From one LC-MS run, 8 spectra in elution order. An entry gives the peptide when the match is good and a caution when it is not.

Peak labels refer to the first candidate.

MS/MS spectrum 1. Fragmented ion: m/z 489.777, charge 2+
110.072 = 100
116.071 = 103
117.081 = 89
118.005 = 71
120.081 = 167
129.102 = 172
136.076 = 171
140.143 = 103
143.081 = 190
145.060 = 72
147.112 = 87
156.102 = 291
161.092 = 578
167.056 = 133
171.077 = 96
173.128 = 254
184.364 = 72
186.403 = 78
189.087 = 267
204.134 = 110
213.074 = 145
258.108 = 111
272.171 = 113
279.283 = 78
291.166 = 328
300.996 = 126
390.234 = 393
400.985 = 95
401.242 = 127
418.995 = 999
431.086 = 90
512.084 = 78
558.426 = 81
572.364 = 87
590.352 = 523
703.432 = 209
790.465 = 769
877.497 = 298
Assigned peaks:
m/z 147.11: y1 +K
m/z 204.13: y2 +G
m/z 291.17: y3 +S
m/z 390.23: y4 +V
m/z 590.35: y5 +K[Lactyl]
m/z 703.43: y6 +L
m/z 790.47: y7 +S
m/z 877.50: y8 +S
m/z 189.09: b2 +TS
m/z 129.10: y1-H2O
m/z 171.08: b2-H2O
m/z 258.11: b3-H2O
m/z 161.09: a2
m/z 145.06: int. SG
Suggested sequence: TSSLK[Lactyl]VSGK
Certainty: 90%

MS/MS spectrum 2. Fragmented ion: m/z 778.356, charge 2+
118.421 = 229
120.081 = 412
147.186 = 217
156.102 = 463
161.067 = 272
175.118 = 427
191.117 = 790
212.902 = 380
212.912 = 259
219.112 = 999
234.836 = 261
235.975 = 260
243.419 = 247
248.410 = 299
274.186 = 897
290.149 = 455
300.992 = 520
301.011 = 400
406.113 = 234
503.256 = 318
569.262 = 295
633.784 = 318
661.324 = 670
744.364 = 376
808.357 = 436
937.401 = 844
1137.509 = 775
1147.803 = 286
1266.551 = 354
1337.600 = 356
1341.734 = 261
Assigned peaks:
m/z 175.12: y1 +R
m/z 274.19: y2 +V
m/z 503.26: y4 +ND
m/z 661.32: y6 +GT
m/z 808.36: y7 +M[Oxidation]
m/z 937.40: y8 +E
m/z 1137.51: y9 +K[Lactyl]
m/z 569.26: y9(2+)
m/z 1266.55: y10 +E
m/z 633.78: y10(2+)
m/z 1337.60: y11 +A
m/z 219.11: b2 +AF
m/z 290.15: b3 +A
m/z 744.36: y7-CH4SO
m/z 191.12: a2
m/z 120.08: immonium F
Suggested sequence: AFAEK[Lactyl]EM[Oxidation]GTNDVR
Certainty: 90%

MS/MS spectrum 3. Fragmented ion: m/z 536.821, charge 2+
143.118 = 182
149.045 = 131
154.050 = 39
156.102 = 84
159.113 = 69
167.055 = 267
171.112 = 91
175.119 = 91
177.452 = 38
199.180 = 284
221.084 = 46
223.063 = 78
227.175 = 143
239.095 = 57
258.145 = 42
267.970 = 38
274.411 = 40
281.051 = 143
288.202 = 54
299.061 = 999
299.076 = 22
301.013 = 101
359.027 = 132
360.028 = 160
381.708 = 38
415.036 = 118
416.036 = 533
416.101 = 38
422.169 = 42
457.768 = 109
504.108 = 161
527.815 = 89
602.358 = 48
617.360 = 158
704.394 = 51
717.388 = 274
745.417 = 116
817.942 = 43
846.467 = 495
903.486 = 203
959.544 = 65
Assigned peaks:
m/z 175.12: y1 +R
m/z 288.20: y2 +I
m/z 617.36: y4 +K[Lactyl]E
m/z 745.42: y5 +Q
m/z 846.47: y6 +T
m/z 959.54: y7 +L
m/z 227.18: b2 +LL
m/z 199.18: a2
m/z 527.82: precursor-H2O(2+)
Suggested sequence: LLTQK[Lactyl]EIR
Certainty: 90%

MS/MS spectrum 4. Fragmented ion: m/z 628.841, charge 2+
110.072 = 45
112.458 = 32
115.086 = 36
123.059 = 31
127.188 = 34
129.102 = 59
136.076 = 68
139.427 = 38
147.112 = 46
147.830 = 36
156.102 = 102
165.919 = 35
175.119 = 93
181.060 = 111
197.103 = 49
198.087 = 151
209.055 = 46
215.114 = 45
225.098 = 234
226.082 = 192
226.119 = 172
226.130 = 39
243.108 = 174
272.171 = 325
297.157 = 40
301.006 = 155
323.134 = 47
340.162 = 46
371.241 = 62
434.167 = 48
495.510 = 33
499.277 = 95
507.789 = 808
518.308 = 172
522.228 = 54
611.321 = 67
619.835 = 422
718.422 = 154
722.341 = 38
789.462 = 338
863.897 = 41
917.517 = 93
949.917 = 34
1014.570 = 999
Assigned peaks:
m/z 175.12: y1 +R
m/z 272.17: y2 +P
m/z 371.24: y3 +V
m/z 518.31: y4 +F
m/z 718.42: y5 +K[Lactyl]
m/z 789.46: y6 +A
m/z 917.52: y7 +Q
m/z 1014.57: y8 +P
m/z 507.79: y8(2+)
m/z 243.11: b2 +QN
m/z 340.16: b3 +P
m/z 499.28: y8-NH3(2+)
m/z 225.10: b2-H2O
m/z 226.08: b2-NH3
m/z 323.13: b3-NH3
m/z 522.23: b5-NH3
m/z 722.34: b6-NH3
m/z 215.11: a2
m/z 619.84: precursor-H2O(2+)
m/z 226.12: int. PQ
m/z 297.16: int. PQA
Suggested sequence: QNPQAK[Lactyl]FVPR
Certainty: 90%

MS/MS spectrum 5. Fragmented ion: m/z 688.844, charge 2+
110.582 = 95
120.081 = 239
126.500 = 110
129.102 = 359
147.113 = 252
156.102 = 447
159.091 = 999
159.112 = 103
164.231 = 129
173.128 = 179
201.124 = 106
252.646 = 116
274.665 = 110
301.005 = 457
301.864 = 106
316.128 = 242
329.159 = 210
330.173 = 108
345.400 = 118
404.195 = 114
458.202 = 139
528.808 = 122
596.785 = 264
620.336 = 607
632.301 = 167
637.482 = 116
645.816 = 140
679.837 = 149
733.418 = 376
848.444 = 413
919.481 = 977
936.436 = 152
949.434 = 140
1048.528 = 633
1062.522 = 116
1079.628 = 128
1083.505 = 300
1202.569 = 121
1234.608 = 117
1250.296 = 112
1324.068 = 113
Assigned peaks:
m/z 620.34: y5
m/z 733.42: y6 +L
m/z 848.44: y7 +D
m/z 919.48: y8 +A
m/z 1048.53: y9 +E
m/z 1234.61: y10 +W
m/z 329.16: b3 +AAW
m/z 458.20: b4 +E
m/z 1202.57: b11
m/z 679.84: precursor-H2O(2+)
m/z 316.13: int. WE
m/z 159.09: immonium W
Suggested sequence: AAWEADLGTSK[Lactyl]R
Certainty: 90%

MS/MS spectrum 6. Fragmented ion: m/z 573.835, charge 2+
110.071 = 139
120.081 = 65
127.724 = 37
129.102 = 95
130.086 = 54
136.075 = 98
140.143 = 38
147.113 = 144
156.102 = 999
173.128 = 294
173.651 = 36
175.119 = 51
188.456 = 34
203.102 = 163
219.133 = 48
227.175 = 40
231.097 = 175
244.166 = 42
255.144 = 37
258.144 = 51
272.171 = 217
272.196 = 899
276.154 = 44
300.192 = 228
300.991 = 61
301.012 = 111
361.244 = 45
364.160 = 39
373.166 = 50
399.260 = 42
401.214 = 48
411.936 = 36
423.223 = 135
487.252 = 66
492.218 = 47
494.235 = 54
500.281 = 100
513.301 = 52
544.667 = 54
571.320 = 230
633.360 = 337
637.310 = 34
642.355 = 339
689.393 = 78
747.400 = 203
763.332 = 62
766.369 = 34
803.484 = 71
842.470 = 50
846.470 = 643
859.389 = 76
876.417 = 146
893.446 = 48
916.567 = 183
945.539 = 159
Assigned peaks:
m/z 147.11: y1 +K
m/z 276.15: y2 +E
m/z 423.22: y3 +F
m/z 633.36: y5 +PL
m/z 747.40: y6 +N
m/z 846.47: y7 +V
m/z 945.54: y8 +V
m/z 300.19: b2 +K[Lactyl]V
m/z 399.26: b3 +V
m/z 513.30: b4 +N
m/z 500.28: b8(2+)
m/z 129.10: y1-H2O
m/z 130.09: y1-NH3
m/z 258.14: y2-H2O
m/z 173.13: a1
m/z 272.20: a2
m/z 487.25: int. PLFE
m/z 120.08: immonium F
Suggested sequence: K[Lactyl]VVNPLFEK picked at isotope +1
Certainty: 90%

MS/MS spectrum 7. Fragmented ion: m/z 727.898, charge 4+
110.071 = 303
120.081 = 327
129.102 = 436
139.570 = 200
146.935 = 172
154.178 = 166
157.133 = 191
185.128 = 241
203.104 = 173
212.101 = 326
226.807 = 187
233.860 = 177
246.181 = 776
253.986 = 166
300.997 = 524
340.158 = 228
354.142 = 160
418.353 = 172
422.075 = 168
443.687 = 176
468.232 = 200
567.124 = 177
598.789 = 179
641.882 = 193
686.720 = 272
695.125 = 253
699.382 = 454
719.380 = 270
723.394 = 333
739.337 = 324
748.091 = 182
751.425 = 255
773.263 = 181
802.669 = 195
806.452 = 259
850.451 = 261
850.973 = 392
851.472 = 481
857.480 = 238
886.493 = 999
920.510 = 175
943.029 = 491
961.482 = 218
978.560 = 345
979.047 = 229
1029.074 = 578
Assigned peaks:
m/z 246.18: y2 +VK
m/z 751.43: y12(2+)
m/z 850.97: y14(2+) +AQ
m/z 886.49: y15(2+) +A
m/z 943.03: y16(2+) +I
m/z 978.56: y17(2+) +A
m/z 1029.07: y18(2+) +T
m/z 699.38: y25(4+)
m/z 212.10: b2 +NP
m/z 340.16: b3 +Q
m/z 739.34: b7
m/z 129.10: y1-H2O
m/z 806.45: y13-H2O(2+)
m/z 723.39: precursor-H2O(4+)
m/z 157.13: int. AL-CO
m/z 185.13: int. AL
m/z 110.07: immonium H
m/z 851.47: y14(2+) iso1
Suggested sequence: NPQQAEALTAIAAQHK[Lactyl]NVHVLQIDVK
Certainty: 35%

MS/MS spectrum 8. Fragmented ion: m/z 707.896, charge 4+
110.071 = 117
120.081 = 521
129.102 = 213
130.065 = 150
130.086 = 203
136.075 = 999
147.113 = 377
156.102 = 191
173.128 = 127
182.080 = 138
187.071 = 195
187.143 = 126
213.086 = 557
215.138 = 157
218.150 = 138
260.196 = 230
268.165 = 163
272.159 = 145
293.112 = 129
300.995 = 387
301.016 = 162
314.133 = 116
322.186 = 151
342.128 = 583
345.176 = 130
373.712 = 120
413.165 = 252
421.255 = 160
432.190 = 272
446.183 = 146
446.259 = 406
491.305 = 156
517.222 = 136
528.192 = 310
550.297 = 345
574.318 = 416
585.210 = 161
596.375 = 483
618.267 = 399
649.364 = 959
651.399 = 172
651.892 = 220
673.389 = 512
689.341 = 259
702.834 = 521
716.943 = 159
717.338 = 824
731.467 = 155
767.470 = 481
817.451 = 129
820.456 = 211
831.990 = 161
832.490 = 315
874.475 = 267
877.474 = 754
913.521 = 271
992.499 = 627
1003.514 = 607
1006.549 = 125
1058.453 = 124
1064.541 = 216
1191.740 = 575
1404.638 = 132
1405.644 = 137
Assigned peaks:
m/z 147.11: y1 +K
m/z 218.15: y2 +A
m/z 731.47: y6
m/z 491.31: y8(2+) +HI
m/z 1191.74: y10 +PI
m/z 596.38: y10(2+)
m/z 716.94: y12(2+) +LQ
m/z 767.47: y13(2+) +T
m/z 831.99: y14(2+) +E
m/z 913.52: y15(2+) +Y
m/z 1006.55: y17(2+) +GE
m/z 322.19: b3 +AIH
m/z 421.26: b4 +V
m/z 550.30: b5 +E
m/z 649.36: b6 +V
m/z 373.71: b7(2+) +P
m/z 817.45: b8 +A
m/z 874.48: b9 +G
m/z 1003.51: b10 +E
m/z 129.10: y1-H2O
m/z 130.09: y1-NH3
m/z 651.40: y11-H2O(2+)
m/z 651.89: y11-NH3(2+)
m/z 268.17: int. VPA
m/z 110.07: immonium H
m/z 136.08: immonium Y
m/z 832.49: y14(2+) iso1
Suggested sequence: AIHVEVPAGEYETLQPIHISK[Lactyl]ILAK
Certainty: 75%

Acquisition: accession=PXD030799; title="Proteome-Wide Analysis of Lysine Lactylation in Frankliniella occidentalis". Sample source (organism): Frankliniella sp. BIOUG14947-G11. Recorded for this sample: material: whole insect; extract: anti-lactyllysine immunoaffinity enrichment. The protein sample was treated with trypsin for digestion. The fragmentation method was HCD, and the measurements were made on Q Exactive HF.